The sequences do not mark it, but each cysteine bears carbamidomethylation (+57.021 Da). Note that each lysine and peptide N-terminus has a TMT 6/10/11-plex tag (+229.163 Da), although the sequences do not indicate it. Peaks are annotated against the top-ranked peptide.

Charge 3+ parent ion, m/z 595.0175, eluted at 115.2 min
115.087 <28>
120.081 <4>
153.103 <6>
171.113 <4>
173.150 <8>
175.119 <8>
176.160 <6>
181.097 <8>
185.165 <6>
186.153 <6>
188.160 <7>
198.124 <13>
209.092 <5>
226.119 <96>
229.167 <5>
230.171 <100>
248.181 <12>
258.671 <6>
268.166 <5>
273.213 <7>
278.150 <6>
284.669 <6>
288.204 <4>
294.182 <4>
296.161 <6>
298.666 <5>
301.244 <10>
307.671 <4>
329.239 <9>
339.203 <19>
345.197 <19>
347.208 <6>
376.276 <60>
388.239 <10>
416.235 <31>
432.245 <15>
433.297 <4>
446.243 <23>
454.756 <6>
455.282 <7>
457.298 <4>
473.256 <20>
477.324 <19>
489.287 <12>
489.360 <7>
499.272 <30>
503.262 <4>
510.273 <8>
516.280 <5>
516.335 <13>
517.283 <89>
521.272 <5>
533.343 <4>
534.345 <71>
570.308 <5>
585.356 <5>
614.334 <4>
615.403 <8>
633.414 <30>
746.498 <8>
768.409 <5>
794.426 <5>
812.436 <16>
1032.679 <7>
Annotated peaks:
198.124 internal PQ-CO
226.119 internal PQ
230.171 tag ion
258.671 y3-H2O 2+
278.150 internal TPP-H2O
296.161 internal TPP
339.203 internal PQL
345.197 b1
376.276 y1
388.239 a2
416.235 b2
477.324 y2
489.287 a3
499.272 b3-H2O
516.335 y3-H2O
517.283 b3
521.272 internal PPTPQ
534.345 y3
585.356 y9 2+
614.334 b4
615.403 y4-H2O
633.414 y4
746.498 y5
794.426 b6-H2O
812.436 b6
Possible peptides: {"DATPPTPQLVGTK": "99%"}
Modified residues: only the fixed ones | Calculated monoisotopic mass: 1782.0293 Da | Error: +0.8 ppm

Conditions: Origin (species): Emiliania huxleyi. Protein digestion was performed with trypsin. The spectra come from Q Exactive HF, and fragmentation was by HCD.